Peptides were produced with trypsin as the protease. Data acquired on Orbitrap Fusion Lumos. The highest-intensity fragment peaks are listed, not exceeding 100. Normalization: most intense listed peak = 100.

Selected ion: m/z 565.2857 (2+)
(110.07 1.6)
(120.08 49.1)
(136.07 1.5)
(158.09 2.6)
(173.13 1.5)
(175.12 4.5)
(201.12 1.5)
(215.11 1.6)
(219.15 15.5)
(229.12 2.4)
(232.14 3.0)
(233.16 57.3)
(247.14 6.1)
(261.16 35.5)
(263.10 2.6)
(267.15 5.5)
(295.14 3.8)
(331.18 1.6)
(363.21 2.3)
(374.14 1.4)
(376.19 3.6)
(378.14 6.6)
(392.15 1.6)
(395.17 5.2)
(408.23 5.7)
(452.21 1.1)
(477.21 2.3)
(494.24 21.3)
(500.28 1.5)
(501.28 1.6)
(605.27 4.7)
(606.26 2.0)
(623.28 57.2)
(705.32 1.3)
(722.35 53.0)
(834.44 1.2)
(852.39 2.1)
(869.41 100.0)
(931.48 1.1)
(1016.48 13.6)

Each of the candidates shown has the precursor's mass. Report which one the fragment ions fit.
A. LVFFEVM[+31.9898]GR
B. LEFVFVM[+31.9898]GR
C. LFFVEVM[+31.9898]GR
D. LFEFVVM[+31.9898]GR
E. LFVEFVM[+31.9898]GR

Select C (LFFVEVM[+31.9898]GR). Number of matched b and y ions: 6 for A, 5 for B, 10 for C, 7 for D and 7 for E.

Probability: 0.90
Fragment ions: y(1) (175.12), y(2) (232.14), y(3) (395.17), y(4) (494.24), y(5) (623.28), y(6) (722.35), y(7) (869.41), y(8) (1016.48), b(2) (261.16), b(3) (408.23), y(1)-NH3 (158.09), y(2)-NH3 (215.11), y(3)-NH3 (378.14), y(4)-NH3 (477.21), y(5)-H2O (605.27), y(5)-NH3 (606.26), y(6)-NH3 (705.32), y(7)-NH3 (852.39), a(2) (233.16), VE-CO internal (201.12), FV-CO internal (219.15), VE internal (229.12), FV internal (247.14), VM[+31.9898] internal (263.10), FF-CO internal (267.15), FF internal (295.14), EVM[+31.9898]-H2O internal (374.14), FVE internal (376.19), EVM[+31.9898] internal (392.15), Imm-F (120.08)